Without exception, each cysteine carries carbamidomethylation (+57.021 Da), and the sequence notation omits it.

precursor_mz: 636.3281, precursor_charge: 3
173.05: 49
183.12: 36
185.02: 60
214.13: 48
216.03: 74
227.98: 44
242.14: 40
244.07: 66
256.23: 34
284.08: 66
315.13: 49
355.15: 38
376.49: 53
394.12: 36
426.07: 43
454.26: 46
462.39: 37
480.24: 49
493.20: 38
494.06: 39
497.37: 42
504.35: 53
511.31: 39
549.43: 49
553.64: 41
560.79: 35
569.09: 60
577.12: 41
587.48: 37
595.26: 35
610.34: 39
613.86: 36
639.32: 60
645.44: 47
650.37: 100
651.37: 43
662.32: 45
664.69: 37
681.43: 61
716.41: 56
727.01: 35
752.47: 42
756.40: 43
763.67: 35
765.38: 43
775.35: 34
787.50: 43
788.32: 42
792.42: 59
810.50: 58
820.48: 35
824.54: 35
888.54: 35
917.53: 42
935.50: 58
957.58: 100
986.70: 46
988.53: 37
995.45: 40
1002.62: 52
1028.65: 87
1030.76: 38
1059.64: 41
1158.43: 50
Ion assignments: 284.08 = y2 | 792.42 = b7 | 716.41 = y6 | 1002.62 = y9 | 454.26 = y4 | 787.50 = y7 | 355.15 = y3 | 888.54 = y8 | 560.79 = b10²⁺
Best hit: K[Label:13C(6)15N(2)]DDPLTNLNTAFDVAEK[Label:13C(6)15N(2)]
Certainty: firm
Modifications: a heavy SILAC label on K1 and a heavy SILAC label on K17
Elemental formula: C70[13C]12H131N17[15N]4O30
Intensity explained: 14%
Bonds covered: 8 of 16
Protein: Alpha-actinin-1 (ACTN1, P12814)
Protein positions: 198-214
Species: Homo sapiens
Measured neutral mass: 1905.962 Da

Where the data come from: Source organism: Homo sapiens. Proteins were digested with trypsin. Fragmentation: HCD; instrument: Orbitrap Ascend. MS2 resolution: low (0.5 m/z tolerance).